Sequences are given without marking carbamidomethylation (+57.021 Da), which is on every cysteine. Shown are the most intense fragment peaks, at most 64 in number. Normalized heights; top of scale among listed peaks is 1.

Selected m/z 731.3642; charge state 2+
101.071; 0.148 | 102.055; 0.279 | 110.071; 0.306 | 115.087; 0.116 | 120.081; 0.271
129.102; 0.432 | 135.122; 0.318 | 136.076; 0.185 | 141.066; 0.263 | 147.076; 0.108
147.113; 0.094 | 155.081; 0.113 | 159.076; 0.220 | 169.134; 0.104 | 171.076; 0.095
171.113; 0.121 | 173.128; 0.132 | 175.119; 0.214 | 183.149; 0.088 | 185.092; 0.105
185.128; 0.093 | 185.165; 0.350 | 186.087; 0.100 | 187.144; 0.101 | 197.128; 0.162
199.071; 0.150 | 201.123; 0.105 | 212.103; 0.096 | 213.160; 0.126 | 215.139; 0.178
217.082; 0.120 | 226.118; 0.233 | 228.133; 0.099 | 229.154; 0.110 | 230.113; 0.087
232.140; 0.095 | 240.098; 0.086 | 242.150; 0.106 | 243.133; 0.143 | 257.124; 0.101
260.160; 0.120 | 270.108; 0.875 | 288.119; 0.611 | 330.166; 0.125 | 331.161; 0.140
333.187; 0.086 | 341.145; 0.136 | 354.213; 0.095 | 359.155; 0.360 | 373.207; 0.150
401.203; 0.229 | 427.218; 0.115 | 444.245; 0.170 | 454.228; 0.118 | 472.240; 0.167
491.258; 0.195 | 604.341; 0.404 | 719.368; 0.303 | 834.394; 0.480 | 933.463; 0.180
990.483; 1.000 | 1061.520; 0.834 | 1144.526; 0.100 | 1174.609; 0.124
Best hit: ASEIAGVDDLGTTGR (99%)
Modified residues: none
Theoretical neutral mass: 1460.7107 Da
Precursor mass error: +2.2 ppm
Explained intensity: 60%
Bond coverage: 12 of 14
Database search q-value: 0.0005
Protein: NADH-ubiquinone oxidoreductase 75 kDa subunit, mitochondrial (Ndufs1, Q91VD9)
Order taken from the database: A1-S2, G11-T12
Peak labels: 990.483 y10; 270.108 b3-H2O; 1061.520 y11; 288.119 b3; 834.394 y8; 604.341 y6; 719.368 y7; 102.055 immonium E; 141.066 b2-H2O; 401.203 b4; 159.076 b2; 175.119 y1; 491.258 y5; 933.463 y9; 215.139 internal EI-CO; 444.245 a5; 472.240 b5; 199.071 internal SE-H2O; 373.207 a4; 243.133 internal EI; 330.166 internal SEI; 1174.609 y12; 171.113 internal LG; 217.082 internal SE; 454.228 b5-H2O; 242.150 internal IAG; 228.133 internal AGV; 232.140 y2; 185.128 internal IA; 333.187 y3

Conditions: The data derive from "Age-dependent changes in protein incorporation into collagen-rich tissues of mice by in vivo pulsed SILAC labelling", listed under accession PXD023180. The biological material was derived from Mus musculus. Sample details: treatment: pulsed SILAC heavy lysine diet. Proteolysis was carried out with trypsin. For these spectra the fragmentation method was HCD.